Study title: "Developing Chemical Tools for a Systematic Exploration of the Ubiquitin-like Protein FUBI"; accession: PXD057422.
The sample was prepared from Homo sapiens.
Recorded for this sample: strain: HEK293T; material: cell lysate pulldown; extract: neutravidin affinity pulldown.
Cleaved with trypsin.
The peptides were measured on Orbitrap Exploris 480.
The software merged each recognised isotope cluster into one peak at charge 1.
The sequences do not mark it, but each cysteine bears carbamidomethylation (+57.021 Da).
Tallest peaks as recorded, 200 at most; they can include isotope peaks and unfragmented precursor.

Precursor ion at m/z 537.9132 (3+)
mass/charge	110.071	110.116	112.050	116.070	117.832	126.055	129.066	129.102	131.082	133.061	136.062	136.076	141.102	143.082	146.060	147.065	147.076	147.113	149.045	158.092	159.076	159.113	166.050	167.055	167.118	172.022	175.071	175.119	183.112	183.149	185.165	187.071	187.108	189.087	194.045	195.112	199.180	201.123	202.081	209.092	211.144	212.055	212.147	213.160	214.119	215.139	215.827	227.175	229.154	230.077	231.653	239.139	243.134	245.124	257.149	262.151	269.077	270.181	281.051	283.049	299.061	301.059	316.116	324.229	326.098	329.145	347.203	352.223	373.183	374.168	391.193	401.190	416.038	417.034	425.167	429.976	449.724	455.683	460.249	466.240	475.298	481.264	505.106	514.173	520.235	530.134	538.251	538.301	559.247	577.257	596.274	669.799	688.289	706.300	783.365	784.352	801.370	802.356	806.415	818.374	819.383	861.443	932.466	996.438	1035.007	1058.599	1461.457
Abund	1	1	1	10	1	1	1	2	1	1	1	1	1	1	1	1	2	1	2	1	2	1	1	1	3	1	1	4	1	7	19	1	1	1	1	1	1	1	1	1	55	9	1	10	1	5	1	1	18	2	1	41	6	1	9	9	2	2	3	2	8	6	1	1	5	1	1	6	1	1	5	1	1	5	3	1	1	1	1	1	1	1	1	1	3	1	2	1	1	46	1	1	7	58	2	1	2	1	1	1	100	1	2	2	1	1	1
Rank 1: unknown
Measured neutral mass: 1610.718 Da